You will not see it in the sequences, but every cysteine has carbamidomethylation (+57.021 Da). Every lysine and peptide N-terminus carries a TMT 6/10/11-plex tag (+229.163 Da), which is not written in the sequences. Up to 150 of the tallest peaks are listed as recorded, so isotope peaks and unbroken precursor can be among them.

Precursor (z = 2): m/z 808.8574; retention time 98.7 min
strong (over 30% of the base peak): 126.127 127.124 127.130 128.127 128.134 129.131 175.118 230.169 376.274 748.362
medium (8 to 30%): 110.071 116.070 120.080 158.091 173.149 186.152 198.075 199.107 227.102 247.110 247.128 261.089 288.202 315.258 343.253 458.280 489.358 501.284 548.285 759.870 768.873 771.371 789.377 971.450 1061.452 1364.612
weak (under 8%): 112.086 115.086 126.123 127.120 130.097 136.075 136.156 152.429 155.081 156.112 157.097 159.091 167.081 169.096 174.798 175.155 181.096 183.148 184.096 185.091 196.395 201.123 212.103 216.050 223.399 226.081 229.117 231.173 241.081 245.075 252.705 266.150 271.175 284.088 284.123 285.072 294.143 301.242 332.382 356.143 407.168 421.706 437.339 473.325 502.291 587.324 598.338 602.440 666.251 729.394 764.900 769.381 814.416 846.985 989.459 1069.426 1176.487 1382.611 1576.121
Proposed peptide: LDES(+79.97)DAEMELR
Probability correct: 0.99
Calculated monoisotopic mass: 1615.7004 Da
Mass error: -0.1 ppm
Explained intensity: 62%
Backbone bonds with an ion: 7 of 10
Source protein: Very-long-chain (3R)-3-hydroxyacyl-CoA dehydratase 3 (HACD3, Q9P035)
Specificity: one end was not made by the enzyme
Order not shown by the fragments: S4-D5, A6-E7, M8-E9
Peak assignments:
| m/z | ion |
|---|---|
| 112.086 | imm R-NH3 |
| 126.123 | reporter ion |
| 126.127 | reporter ion |
| 127.120 | reporter ion |
| 127.124 | reporter ion |
| 127.130 | reporter ion |
| 128.127 | reporter ion |
| 128.134 | reporter ion |
| 129.131 | reporter ion |
| 158.091 | y1-NH3+ |
| 175.118 | y1+ |
| 230.169 | intact tag |
| 231.173 | intact tag M+1 |
| 271.175 | y2-NH3+ |
| 288.202 | y2+ |
| 315.258 | a1+ |
| 343.253 | b1+ |
| 458.280 | b2+ |
| 548.285 | y4+ |
| 587.324 | b3+ |
| 748.362 | y6+ |
| 759.870 | p-H3PO4++ |
| 771.371 | b5-H3PO4+ |
| 971.450 | b7-H3PO4+ |
| 1061.452 | y9-H3PO4+ |
| 1069.426 | b7+ |
| 1176.487 | y10-H3PO4+ |

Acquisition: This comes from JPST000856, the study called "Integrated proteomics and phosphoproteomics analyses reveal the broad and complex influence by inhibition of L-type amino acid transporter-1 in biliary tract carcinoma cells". organism=Homo sapiens. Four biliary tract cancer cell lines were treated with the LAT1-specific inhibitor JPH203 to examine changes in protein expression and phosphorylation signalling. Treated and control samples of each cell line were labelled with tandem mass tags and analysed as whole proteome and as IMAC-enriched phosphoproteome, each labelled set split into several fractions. Conditions of this sample: strain: HuCCT1; material: biliary tract cancer cells; extract: whole proteome. Digestion of the proteins employed trypsin. Acquisition instrument: Q Exactive.